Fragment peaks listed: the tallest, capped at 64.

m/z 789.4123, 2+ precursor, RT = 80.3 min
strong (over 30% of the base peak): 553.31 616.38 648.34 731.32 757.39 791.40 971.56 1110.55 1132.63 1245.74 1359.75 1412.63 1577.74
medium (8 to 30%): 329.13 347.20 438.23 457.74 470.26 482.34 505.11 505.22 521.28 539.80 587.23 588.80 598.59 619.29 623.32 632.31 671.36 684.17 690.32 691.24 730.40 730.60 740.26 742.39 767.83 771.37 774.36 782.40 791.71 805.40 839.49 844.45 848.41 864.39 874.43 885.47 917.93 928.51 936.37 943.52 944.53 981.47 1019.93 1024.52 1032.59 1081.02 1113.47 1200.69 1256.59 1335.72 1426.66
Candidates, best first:
- M[Oxidation]ANITSSQILDQLK: 90%
Cleavages seen: 4 of 13; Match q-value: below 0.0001; Protein: Ubiquitin-associated protein 2 (UBAP2, Q5T6F2); Organism: Homo sapiens; Residues the ladder does not order: M1-A2, N3-I4, T5-S6, S7-I9, L10-K14
Interpreted peaks: y5 = 616.38; y7-H2O = 839.49; y8 = 944.53; y10 = 1132.63; y12 = 1359.75

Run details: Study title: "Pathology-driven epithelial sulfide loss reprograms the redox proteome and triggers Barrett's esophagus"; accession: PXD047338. Sample from Homo sapiens. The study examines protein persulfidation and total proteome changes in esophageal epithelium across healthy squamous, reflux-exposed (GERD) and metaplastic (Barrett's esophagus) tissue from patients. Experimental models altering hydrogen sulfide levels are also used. Sample conditions: material: esophageal biopsy. Enzymatic digestion was performed using trypsin. Tandem mass spectra were obtained on timsTOF Pro 2.